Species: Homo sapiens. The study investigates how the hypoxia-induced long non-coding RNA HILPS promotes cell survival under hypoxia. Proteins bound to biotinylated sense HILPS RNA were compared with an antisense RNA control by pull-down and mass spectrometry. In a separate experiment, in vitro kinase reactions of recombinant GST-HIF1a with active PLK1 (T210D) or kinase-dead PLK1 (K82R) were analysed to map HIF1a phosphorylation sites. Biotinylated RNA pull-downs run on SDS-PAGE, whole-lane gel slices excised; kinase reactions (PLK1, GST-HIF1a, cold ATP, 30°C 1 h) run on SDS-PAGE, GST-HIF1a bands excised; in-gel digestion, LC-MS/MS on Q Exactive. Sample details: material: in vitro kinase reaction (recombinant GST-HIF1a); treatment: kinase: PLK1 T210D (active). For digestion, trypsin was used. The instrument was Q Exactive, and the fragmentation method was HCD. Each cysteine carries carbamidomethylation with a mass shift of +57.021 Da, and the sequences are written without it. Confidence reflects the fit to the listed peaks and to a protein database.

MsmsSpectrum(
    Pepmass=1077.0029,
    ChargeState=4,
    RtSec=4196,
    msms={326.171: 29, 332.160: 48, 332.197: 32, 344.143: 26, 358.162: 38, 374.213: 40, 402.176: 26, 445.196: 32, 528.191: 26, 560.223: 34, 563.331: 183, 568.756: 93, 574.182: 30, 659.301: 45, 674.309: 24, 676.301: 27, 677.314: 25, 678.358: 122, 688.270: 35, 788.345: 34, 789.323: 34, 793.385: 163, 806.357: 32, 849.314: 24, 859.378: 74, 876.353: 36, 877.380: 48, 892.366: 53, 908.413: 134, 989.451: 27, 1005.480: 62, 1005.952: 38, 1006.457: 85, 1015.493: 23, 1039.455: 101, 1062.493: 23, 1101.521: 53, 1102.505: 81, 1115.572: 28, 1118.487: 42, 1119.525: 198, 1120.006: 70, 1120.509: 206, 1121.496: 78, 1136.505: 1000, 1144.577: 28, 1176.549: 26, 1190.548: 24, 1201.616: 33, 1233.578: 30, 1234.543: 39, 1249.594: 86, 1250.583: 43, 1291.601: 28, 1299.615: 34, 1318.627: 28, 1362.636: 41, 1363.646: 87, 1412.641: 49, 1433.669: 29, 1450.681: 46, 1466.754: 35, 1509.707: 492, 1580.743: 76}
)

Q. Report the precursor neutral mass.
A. Neutral mass = 4 × (m/z − 1.00728) = 4303.982 Da.

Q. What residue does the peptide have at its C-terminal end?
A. R, that is, arginine.

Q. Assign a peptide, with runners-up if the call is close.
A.
  LFAEDTEAKNPFSTQDTDLDLEMLAPYIPMDDDFQLR (99%)

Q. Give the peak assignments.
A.
1136.51  y9
1509.71  y12
1119.53  b10
563.33  y4
793.39  y6
908.41  y7
678.36  y5
1039.46  y8
568.76  y9^2
1363.65  b12
1249.59  y10
1006.46  b18^2 isotope
1102.51  b10-NH3
1580.74  y13
859.38  b8-H2O
1120.01  b20^2
1101.52  b10-H2O
1412.64  y11
332.16  internal PFS
1450.68  b13
659.30  b6-H2O
1118.49  y9-H2O
358.16  internal DLE
1005.95  b18^2
788.35  b7-H2O
332.20  b3
445.20  internal DTDL
806.36  b7
574.18  internal PMDDD
1433.67  b13-NH3
344.14  internal DLD
1176.55  b21^2
677.31  b6
1062.49  b19^2

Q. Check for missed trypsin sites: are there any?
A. Yes, 1; the enzyme did not cut after K9.

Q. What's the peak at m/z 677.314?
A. The ion observed at m/z 677.314 is b6. It represents the first 6 residues (LFAEDT), charge 1+.

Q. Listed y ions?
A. y4, y5, y6, y7, y8, y9, y10, y11, y12 and y13.